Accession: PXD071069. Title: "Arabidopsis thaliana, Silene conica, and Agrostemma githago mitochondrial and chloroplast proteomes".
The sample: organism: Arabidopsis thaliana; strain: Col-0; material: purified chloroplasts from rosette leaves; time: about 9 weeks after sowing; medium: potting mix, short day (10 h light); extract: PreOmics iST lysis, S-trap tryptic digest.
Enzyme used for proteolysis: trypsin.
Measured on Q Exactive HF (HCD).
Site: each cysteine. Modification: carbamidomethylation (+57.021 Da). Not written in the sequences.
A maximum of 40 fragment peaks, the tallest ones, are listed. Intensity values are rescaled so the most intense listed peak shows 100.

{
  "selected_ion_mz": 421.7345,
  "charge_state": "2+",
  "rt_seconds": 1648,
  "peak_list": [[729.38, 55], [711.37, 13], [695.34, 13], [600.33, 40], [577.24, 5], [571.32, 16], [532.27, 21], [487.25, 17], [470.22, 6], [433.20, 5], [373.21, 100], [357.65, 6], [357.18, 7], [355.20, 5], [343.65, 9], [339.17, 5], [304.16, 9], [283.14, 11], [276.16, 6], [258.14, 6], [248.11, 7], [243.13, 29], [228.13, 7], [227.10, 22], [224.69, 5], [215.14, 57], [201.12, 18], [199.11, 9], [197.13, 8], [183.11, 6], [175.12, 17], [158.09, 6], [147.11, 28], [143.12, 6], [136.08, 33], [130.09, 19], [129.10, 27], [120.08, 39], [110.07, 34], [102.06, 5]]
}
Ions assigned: 373.21 -> y3 | 215.14 -> a2 | 729.38 -> y6 | 600.33 -> y5 | 243.13 -> b2 | 147.11 -> y1 | 129.10 -> y1-H2O | 227.10 -> PE internal | 130.09 -> y1-NH3 | 487.25 -> y4 | 711.37 -> y6-H2O | 199.11 -> PE-CO internal | 228.13 -> LN internal | 357.18 -> ELN internal | 258.14 -> y2-H2O | 276.16 -> y2 | 470.22 -> y4-NH3 | 102.06 -> immonium E | 339.17 -> ELN-H2O internal | 355.20 -> y3-H2O
Possible identities:
* IELNPEK (65%)
* LEINPEK (35%)